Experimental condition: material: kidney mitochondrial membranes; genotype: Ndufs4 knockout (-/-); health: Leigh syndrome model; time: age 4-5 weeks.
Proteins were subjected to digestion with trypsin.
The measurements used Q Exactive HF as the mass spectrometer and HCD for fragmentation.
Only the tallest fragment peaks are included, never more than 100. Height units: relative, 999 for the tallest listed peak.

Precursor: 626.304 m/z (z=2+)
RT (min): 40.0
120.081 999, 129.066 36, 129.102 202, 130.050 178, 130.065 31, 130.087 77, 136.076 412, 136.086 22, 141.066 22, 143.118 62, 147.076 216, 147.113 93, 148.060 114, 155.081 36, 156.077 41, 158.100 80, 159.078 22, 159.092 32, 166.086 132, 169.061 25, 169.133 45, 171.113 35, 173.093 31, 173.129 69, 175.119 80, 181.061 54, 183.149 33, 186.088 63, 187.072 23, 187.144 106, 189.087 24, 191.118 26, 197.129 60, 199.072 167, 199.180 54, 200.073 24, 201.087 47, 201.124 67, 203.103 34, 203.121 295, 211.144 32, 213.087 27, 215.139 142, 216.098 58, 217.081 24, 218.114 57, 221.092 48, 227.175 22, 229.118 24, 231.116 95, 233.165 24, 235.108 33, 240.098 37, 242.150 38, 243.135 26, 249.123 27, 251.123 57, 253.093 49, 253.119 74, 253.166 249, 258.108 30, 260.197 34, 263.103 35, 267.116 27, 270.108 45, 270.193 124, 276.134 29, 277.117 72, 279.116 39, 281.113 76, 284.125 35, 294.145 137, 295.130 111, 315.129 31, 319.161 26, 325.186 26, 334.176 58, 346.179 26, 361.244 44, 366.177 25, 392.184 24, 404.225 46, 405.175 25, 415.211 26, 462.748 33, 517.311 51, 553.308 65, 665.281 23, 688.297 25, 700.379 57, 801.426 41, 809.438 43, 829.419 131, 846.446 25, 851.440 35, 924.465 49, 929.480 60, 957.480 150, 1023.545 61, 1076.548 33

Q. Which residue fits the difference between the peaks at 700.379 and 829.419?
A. The spacing comes out at 129.040. That corresponds to glutamate (E), residue mass 129.043.

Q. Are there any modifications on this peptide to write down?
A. None.

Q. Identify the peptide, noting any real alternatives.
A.
1. IRPGEFEQFE - 99%

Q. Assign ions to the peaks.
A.
120.081 → imm(F)
130.050 → y1-H2O
148.060 → y1
253.166 → b2-NH3
270.193 → b2
277.117 → y2-H2O
284.125 → int PGE
295.130 → y2
405.175 → y3-H2O
415.211 → b7^2+
553.308 → b5
688.297 → int PGEFEQ
700.379 → b6
801.426 → a7
829.419 → b7
929.480 → a8
957.480 → b8

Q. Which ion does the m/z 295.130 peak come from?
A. The peak at m/z 295.130 is assigned to y2, which represents the last 2 residues (FE), charge 1+.